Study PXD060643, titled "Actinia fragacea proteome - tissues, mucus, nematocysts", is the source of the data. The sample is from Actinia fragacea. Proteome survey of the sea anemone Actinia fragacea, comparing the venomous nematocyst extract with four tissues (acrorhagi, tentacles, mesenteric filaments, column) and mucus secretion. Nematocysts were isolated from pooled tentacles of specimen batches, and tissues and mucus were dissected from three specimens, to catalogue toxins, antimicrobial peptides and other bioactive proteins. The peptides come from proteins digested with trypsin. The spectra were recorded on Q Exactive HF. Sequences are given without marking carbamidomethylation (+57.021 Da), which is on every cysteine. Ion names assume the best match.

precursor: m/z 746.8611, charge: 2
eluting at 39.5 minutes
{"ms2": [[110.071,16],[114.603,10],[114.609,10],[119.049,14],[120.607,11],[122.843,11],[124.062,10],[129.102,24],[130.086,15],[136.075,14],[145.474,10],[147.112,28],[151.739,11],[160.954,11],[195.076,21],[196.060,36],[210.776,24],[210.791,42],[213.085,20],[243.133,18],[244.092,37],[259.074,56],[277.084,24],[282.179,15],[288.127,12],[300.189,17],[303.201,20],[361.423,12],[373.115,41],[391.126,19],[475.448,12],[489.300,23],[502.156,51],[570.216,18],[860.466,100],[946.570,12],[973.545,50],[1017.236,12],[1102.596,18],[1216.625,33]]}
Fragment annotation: y1-H2O (129.102), y1-NH3 (130.086), y1 (147.112), b2-CH4SO (213.085), int(EI) (243.133), int(NE) (244.092), b2-H2O (259.074), b2 (277.084), y3 (303.201), b3-H2O (373.115), b3 (391.126), y5 (489.300), b4-H2O (502.156), y8 (860.466), y9 (973.545), y10 (1102.596), y11 (1216.625)
Best match: EM[Oxidation]NEIIEESVGVK (prob. 99%)
Elemental formula: C62H105N15O25S; Calculated mass: 1491.7127 Da; Protein: Alpha-adducin-like (LOC116291292, A0A6P8HNR1); Position in protein: 472-484; Measured neutral mass: 1491.708 Da; Residues whose order the peaks leave open: E1-M2, I6-E8, S9-V10, G11-V12